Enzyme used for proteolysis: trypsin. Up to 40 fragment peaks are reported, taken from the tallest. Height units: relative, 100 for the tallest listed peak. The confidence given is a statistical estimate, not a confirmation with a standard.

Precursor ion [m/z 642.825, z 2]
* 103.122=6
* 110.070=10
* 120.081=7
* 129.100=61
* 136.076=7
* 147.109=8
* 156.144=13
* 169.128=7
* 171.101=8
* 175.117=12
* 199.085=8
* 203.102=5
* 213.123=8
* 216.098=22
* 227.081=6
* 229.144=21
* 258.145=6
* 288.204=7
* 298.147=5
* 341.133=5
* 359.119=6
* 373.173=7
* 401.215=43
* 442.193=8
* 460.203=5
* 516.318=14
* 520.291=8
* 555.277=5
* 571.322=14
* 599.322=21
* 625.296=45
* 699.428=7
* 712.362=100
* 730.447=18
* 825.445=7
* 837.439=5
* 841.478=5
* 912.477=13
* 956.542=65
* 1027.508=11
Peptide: SGLDSIPVDPER - 99%
Modified residues: none
Chemical formula: C54H89N15O21
Theoretical neutral mass: 1283.6357 Da
Neutral mass: 1283.635 Da
Residues the ladder does not order: S1-L3, P7-D9, P10-E11
Fragment matches:
712.36 y6
401.22 y3
912.48 y8
175.12 y1
1027.51 y9
442.19 b5-H2O
373.17 b4
825.45 y7
258.15 b3
555.28 b6-H2O
460.20 b5